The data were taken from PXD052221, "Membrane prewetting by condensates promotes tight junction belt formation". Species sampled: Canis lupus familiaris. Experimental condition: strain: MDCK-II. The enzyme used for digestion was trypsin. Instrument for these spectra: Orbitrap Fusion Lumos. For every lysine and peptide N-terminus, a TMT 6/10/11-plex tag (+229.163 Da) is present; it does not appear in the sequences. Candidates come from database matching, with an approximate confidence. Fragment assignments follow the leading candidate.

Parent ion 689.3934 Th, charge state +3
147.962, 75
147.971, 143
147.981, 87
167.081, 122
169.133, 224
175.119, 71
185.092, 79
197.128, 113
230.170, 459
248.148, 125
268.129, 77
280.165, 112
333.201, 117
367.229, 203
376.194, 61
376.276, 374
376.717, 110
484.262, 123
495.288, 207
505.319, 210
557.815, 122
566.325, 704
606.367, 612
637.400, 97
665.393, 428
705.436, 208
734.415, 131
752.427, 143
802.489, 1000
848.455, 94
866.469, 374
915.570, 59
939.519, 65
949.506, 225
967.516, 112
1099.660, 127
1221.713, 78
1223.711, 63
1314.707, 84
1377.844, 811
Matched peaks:
| m/z | ion |
|---|---|
| 376.276 | y1 |
| 505.319 | y2 |
| 606.367 | y3 |
| 705.436 | y4 |
| 802.489 | y5 |
| 915.570 | y6 |
| 1099.660 | y8 |
| 367.229 | b1 |
| 495.288 | b2 |
| 248.148 | b2^2 |
| 566.325 | b3 |
| 665.393 | b4 |
| 333.201 | b4^2 |
| 752.427 | b5 |
| 376.717 | b5^2 |
| 866.469 | b6 |
| 967.516 | b7 |
| 484.262 | b7^2 |
| 734.415 | b5-H2O |
| 848.455 | b6-H2O |
| 949.506 | b7-H2O |
| 637.400 | a4 |
| 939.519 | a7 |
| 167.081 | PS-H2O internal |
| 169.133 | PV-CO internal |
| 185.092 | PS internal |
| 197.128 | PV internal |
| 230.170 | intact tag |
Putative IDs:
* HQAVSNTPSLPVTEK (99%)
Modified residues: only the fixed ones | Formula: C85[13C]8H154N22[15N]2O28 | Monoisotopic mass: 2065.1573 Da | Precursor error: +0.5 ppm | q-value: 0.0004 | Neutral mass: 2065.158 Da | Order taken from the database: P8-S9